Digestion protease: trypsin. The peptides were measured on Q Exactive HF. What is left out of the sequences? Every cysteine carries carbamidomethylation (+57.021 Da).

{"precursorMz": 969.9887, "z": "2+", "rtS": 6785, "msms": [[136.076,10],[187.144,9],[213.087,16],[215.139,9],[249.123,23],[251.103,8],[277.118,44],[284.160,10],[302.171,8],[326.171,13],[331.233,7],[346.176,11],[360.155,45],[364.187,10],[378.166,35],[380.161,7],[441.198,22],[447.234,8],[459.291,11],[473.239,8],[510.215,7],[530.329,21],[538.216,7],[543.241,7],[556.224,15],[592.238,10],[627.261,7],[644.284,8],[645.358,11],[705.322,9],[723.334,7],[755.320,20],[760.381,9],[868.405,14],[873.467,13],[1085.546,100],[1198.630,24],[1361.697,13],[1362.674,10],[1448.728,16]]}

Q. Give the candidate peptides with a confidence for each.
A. FETLSYLPDLDDAQLAK
Estimated confidence: 0.99
Other possibilities: none

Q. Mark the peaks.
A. imm. Y (136.08); TL-28 internal (187.14); PD internal (213.09); TL internal (215.14); a2 (249.12); SY internal (251.10); b2 (277.12); TLS-18 internal (284.16); TLS internal (302.17); LPD internal (326.17); y3 (331.23); LSY-18 internal (346.18); b3-18 (360.16); LSY internal (364.19); b3 (378.17); PDLD internal (441.20); y4 (459.29); b4-18 (473.24); y5 (530.33); PDLDD internal (556.22); PDLDDA internal (627.26); y6 (645.36); b6-18 (723.33); y7 (760.38); y8 (873.47); y10 (1085.55); y11 (1198.63); y12 (1361.70); y13 (1448.73)

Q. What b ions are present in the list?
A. b2 and b3.

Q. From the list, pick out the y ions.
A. y3, y4, y5, y6, y7, y8, y10, y11, y12 and y13.

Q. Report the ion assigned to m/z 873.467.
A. m/z 873.467: y8, the last 8 residues (LDDAQLAK), charge 1+.